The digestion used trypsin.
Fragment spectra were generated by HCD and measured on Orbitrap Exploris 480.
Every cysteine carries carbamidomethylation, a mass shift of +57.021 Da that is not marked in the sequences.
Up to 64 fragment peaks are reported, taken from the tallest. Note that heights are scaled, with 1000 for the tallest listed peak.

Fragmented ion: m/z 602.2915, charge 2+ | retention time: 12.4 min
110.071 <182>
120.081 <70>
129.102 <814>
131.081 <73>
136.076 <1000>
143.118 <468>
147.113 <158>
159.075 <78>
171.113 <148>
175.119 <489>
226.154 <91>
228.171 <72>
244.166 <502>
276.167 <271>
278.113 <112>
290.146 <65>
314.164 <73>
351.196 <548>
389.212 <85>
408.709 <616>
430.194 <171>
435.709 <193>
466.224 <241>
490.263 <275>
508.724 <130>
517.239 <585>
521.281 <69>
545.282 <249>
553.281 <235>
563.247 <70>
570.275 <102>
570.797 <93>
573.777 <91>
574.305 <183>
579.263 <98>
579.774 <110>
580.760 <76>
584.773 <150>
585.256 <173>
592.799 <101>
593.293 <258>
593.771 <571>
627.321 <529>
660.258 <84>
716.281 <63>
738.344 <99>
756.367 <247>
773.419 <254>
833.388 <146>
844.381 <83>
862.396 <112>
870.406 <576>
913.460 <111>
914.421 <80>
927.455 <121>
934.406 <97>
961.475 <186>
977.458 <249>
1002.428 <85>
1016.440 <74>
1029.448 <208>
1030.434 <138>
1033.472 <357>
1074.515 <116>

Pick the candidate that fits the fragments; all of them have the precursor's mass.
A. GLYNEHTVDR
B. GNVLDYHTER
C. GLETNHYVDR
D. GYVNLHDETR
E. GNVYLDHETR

A
b and y ions matched in the spectrum: 13 for A, 3 for B, 9 for C, 4 for D and 4 for E.

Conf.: 0.99
Assignments:
mz,ion
110.071,imm. H
136.076,imm. Y
143.118,a2+
171.113,b2+
175.119,y1+
278.113,int. YN
290.146,y2+
314.164,y5++
389.212,y3+
435.709,y7++
490.263,y4+
508.724,y8-NH3++
517.239,y8++
573.777,y9++
593.293,p-H2O++
627.321,y5+
756.367,y6+
870.406,y7+
1016.440,y8-NH3+
1033.472,y8+